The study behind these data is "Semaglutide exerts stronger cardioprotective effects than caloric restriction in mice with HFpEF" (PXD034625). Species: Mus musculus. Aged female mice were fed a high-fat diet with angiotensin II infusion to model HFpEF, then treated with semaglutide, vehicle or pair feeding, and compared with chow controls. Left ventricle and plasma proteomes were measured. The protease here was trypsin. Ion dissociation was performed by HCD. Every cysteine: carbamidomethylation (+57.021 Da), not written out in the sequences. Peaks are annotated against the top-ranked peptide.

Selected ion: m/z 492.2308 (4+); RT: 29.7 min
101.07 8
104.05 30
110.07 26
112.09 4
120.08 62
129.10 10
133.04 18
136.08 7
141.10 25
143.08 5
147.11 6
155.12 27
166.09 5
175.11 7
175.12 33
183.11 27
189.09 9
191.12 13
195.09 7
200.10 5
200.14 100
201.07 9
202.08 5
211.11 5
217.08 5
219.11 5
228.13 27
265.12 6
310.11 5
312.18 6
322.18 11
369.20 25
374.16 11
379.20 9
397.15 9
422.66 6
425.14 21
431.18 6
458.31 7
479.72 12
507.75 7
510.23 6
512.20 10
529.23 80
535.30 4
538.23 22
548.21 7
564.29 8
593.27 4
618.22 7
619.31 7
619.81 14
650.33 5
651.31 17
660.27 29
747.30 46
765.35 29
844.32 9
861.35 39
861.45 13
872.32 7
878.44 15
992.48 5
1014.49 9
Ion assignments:
104.05 → M immonium
110.07 → H immonium
112.09 → R-NH3 immonium
133.04 → C(cam) immonium
175.12 → y1
195.09 → int GH
200.14 → a2
202.08 → int NS
211.11 → b2-NH3
228.13 → b2
265.12 → y4²⁺
310.11 → int DGH
312.18 → y2
369.20 → y3
374.16 → y6²⁺
422.66 → y7-NH3²⁺
425.14 → int DDGH
431.18 → y7²⁺
512.20 → y4-NH3
529.23 → y4
660.27 → y5
747.30 → y6
765.35 → b7
844.32 → y7-NH3
861.35 → y7
878.44 → b8
992.48 → b9
ID: NIDDGHIININSMCGHR
Reliability: 99%
Modifications: only the fixed ones | Formula: C79H128N28O27S2 | Monoisotopic mass: 1964.8945 Da | Intensity explained: 59% | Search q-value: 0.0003 | From protein: Dehydrogenase/reductase SDR family member 11 (Dhrs11, Q3U0B3) | Protein positions: 140-156 | Measured neutral mass: 1964.894 Da | Residues whose order the peaks leave open: N1-I2, D3-I7